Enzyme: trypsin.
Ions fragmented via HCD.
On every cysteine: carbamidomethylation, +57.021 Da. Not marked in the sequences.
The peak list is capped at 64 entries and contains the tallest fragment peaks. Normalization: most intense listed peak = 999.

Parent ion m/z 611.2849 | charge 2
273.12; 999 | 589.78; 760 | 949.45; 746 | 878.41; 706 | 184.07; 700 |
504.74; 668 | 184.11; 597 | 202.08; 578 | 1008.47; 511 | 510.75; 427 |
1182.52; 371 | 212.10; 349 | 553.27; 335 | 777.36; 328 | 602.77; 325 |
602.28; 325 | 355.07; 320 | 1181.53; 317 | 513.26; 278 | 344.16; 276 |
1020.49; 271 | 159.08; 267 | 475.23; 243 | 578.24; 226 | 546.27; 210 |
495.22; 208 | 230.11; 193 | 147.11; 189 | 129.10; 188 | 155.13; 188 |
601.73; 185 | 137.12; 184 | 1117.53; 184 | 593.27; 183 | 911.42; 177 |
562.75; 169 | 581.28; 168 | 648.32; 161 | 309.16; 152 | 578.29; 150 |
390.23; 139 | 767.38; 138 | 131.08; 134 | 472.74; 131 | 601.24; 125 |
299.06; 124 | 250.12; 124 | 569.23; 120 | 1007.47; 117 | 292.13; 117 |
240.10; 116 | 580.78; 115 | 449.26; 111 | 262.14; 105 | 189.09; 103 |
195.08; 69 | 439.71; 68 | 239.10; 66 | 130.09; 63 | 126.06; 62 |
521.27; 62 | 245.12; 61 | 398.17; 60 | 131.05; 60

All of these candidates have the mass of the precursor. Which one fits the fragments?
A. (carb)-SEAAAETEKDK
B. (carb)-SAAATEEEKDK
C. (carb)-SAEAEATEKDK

B
Matched b and y fragment ions: 5 for A, 16 for B and 8 for C.

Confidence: near certain, 99%
Marked peaks: {"129.10": "y1-H2O+", "130.09": "y1-NH3+", "131.05": "b1+", "147.11": "y1+", "184.07": "b2-H2O+", "202.08": "b2+", "245.12": "a3+", "262.14": "y2+", "273.12": "b3+", "344.16": "b4+", "390.23": "y3+", "439.71": "y7++", "475.23": "y8++", "510.75": "y9++", "546.27": "y10++", "602.28": "parent-H2O++", "602.77": "parent-NH3++", "648.32": "y5+", "777.36": "y6+", "878.41": "y7+", "949.45": "y8+", "1020.49": "y9+"}